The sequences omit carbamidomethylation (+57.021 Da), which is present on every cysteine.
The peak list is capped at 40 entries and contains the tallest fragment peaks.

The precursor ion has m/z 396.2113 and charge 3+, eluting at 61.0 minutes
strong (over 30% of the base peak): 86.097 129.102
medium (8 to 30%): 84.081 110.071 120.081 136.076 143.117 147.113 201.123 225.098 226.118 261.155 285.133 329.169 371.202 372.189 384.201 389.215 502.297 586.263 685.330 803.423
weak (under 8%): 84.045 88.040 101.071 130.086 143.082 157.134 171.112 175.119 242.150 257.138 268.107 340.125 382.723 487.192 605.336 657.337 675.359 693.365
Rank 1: VFHSDVIQNK
Chance of being right: 99%
Close rivals: -
Chemical formula: C53H83N15O16 | Monoisotopic mass: 1185.6142 Da | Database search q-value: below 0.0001 | Protein: Solute-binding protein family 5 domain-containing protein (THAPSDRAFT_bd938, B8LEL7) | Protein positions: 490-499 | Measured neutral mass: 1185.612 Da | Residues the ladder does not order: V1-H3, S4-D5
Peaks accounted for: 147.11: y1, 261.16: y2, 389.22: y3, 502.30: y4, 803.42: y7, 384.20: b3, 586.26: b5, 685.33: b6, 129.10: y1-H2O, 130.09: y1-NH3, 371.20: y3-H2O, 372.19: y3-NH3, 657.34: a6, 225.10: internal HS, 242.15: internal IQ, 257.14: internal FH-CO, 285.13: internal FH, 340.13: internal HSD, 487.19: internal FHSD, 84.05: imm(Q-NH3), 84.08: imm(K-NH3), 86.10: imm(L/I), 88.04: imm(D), 101.07: imm(Q), 110.07: imm(H), 120.08: imm(F)

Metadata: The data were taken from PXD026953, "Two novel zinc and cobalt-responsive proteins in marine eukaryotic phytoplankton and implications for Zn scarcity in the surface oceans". The sample: organism: Thalassiosira pseudonana; strain: CCMP1335; material: whole cells; treatment: zinc added (no cobalt); time: log phase; medium: EDTA-buffered trace metal seawater medium. Protein cleavage by trypsin. Measurements were performed with Q Exactive as the instrument.